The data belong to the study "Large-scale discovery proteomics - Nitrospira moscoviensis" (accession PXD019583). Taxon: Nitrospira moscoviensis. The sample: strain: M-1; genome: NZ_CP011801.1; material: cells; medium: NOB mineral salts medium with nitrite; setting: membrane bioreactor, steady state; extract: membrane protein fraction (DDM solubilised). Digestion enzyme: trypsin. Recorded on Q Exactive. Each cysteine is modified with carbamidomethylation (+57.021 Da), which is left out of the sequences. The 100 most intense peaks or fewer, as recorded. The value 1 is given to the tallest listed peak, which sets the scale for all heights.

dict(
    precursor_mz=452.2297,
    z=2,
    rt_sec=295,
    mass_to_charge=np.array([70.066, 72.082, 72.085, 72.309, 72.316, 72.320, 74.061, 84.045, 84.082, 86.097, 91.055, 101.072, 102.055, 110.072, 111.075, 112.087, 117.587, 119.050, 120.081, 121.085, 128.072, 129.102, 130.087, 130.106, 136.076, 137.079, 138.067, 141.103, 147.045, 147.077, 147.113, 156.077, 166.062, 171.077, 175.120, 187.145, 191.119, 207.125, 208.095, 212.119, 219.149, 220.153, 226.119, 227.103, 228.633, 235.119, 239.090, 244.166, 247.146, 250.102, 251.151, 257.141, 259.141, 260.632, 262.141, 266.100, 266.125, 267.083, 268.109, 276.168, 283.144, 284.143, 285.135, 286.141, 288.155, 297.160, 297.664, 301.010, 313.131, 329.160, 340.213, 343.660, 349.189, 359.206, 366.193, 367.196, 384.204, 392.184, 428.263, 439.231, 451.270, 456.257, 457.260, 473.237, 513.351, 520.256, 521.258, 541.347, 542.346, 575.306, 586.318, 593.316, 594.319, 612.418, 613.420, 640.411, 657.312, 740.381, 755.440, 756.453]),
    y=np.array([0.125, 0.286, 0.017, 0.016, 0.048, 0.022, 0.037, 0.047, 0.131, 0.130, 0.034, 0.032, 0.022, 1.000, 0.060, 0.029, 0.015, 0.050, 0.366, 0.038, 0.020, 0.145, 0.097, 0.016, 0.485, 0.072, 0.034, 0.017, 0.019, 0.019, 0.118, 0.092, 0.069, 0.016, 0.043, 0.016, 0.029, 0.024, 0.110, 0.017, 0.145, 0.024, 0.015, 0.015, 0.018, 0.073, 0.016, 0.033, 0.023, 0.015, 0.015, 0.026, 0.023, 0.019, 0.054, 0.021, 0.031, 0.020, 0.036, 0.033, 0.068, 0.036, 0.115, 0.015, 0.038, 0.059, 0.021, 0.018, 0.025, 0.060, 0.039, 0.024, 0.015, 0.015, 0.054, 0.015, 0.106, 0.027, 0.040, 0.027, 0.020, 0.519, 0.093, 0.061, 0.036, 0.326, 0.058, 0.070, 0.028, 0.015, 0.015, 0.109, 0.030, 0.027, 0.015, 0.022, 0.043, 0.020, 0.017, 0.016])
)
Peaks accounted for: 175.120: y1 +R, 276.168: y2 +T, 520.256: y4 +PM[+15.9949], 260.632: y4(2+), 657.312: y5 +H, 329.160: y5(2+), 247.146: b2 +VF, 384.204: b3 +H, 259.141: y2-NH3, 359.206: y3-CH4SO, 456.257: y4-CH4SO, 228.633: y4-CH4SO(2+), 593.316: y5-CH4SO, 297.160: y5-CH4SO(2+), 740.381: y6-CH4SO, 366.193: b3-H2O, 219.149: a2, 70.066: P immonium, 72.082: V immonium, 74.061: T immonium, 110.072: H immonium, 112.087: R-NH3 immonium, 120.081: F immonium, 111.075: H immonium iso1, 121.085: F immonium iso1, 220.153: a2 iso1, 297.664: y5-CH4SO(2+) iso1, 367.196: b3-H2O iso1, 457.260: y4-CH4SO iso1, 521.258: y4 iso1, 594.319: y5-CH4SO iso1
Interpretation: VFHPM[+15.9949]TR
Posterior probability: 85%
Modified residues: oxidation on M5
Formula: C40H62N12O10S
Calculated monoisotopic mass: 902.4433 Da
Error: +1.8 ppm
Observed mass: 902.445 Da
Stretches of unproven order: V1-F2, P4-M5